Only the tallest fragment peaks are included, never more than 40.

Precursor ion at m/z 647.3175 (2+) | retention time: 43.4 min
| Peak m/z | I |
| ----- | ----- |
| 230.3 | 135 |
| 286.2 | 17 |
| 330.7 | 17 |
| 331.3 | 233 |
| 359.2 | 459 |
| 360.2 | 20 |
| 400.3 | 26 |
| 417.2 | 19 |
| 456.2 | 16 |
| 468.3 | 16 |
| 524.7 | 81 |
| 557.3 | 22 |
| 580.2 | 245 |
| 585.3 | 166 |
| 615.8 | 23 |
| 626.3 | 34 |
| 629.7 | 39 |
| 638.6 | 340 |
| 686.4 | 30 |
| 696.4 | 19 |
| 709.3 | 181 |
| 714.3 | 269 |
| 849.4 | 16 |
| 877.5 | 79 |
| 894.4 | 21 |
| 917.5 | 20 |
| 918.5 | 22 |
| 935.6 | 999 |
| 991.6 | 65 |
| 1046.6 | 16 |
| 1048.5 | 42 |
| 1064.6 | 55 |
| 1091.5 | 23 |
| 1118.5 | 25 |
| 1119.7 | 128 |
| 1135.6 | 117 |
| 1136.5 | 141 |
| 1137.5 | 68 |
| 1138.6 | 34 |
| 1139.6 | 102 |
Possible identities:
1. (tmt)-EPEEYNGAR - very strong
Mods: a TMT 6/10/11-plex tag on the N-terminus
Theoretical neutral mass: 1292.6200 Da
Bond coverage: 7 of 8
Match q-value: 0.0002
Source protein: protein disulfide-isomerase (PAPYR_5846, A0ABQ8UI21)
Location: 226-234
Order taken from the database: P2-E3
Labelled peaks: 935.6 (y8) | 359.2 (b1) | 638.6 (precursor-H2O++) | 714.3 (b4) | 580.2 (y5) | 331.3 (a1) | 709.3 (y6) | 585.3 (b3) | 1119.7 (b8) | 877.5 (b5) | 991.6 (b6) | 1048.5 (b7) | 686.4 (a4) | 400.3 (y4-NH3) | 1091.5 (a8) | 557.3 (a3) | 918.5 (y8-NH3) | 360.2 (b1 13C) | 696.4 (b4-H2O)

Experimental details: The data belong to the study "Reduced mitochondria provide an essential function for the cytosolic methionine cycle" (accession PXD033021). The sample under study is from Paratrimastix pyriformis. Differential centrifugation fractions (9 pellets plus cytosol); SP3 trypsin digestion; TMT10plex labelling; pooled and high-pH reversed-phase fractionated into 8 fractions; nanoLC on 50 cm EASY-Spray column, Orbitrap Fusion SPS-MS3. The peptides result from digestion with trypsin. Mass spectrometer: Orbitrap Fusion. Fragmentation method: CID. Fragment tolerance: 0.5 m/z.